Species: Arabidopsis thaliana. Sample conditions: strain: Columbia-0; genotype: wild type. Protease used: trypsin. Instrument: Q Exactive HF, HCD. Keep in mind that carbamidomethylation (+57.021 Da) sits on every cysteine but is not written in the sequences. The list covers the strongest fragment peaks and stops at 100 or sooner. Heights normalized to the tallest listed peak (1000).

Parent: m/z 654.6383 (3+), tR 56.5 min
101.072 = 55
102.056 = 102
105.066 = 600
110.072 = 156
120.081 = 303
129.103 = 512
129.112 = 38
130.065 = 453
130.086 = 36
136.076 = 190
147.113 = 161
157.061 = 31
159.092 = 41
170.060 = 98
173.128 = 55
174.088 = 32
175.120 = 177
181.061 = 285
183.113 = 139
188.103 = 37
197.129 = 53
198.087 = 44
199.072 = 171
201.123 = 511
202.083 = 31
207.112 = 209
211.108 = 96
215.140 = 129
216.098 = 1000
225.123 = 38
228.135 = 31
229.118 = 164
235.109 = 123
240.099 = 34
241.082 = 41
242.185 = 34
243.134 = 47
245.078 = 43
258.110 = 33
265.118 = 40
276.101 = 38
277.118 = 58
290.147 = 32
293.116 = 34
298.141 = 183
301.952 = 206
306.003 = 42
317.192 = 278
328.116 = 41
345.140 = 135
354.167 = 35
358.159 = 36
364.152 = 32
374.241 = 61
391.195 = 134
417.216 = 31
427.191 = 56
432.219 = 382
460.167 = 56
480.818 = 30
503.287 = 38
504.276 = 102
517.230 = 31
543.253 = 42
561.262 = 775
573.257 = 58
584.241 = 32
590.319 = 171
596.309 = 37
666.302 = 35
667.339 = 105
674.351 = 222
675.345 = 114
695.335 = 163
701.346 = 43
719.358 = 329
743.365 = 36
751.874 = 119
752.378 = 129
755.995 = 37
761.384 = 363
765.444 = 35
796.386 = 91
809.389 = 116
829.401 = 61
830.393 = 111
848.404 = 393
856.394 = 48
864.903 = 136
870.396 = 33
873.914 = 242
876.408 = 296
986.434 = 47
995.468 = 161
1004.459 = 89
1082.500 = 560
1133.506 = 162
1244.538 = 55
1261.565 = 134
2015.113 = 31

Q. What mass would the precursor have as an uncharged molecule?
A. In daltons, 1960.893, from (m/z − 1.00728) × 3.

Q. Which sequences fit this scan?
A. SQEDLKQEQDSIEDAAR
ID confidence: firm

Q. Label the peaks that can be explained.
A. 175.120 -> y1, 317.192 -> y3, 432.219 -> y4, 561.262 -> y5, 674.351 -> y6, 761.384 -> y7, 876.408 -> y8, 1004.459 -> y9, 1133.506 -> y10, 1261.565 -> y11, 695.335 -> y12++, 751.874 -> y13++, 809.389 -> y14++, 873.914 -> y15++, 216.098 -> b2, 345.140 -> b3, 460.167 -> b4, 573.257 -> b5, 701.346 -> b6, 829.401 -> b7, 543.253 -> y5-H2O, 743.365 -> y7-H2O, 1244.538 -> y11-NH3, 864.903 -> y15-H2O++, 198.087 -> b2-H2O, 199.072 -> b2-NH3, 328.116 -> b3-NH3, 188.103 -> a2, 258.110 -> internal DAA, 358.159 -> internal EDL, 101.072 -> immonium Q, 102.056 -> immonium E, 129.112 -> immonium R, 752.378 -> y13++ iso1

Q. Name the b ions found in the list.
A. b2, b3, b4, b5, b6 and b7.

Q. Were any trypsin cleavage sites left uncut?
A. 1, namely after K6.

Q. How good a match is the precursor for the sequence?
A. Theory gives m/z 654.6397; the error is then -2.2 ppm.

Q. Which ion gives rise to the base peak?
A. You are looking at b2 at m/z 216.098, which corresponds to the first 2 residues (SQ), charge 1+.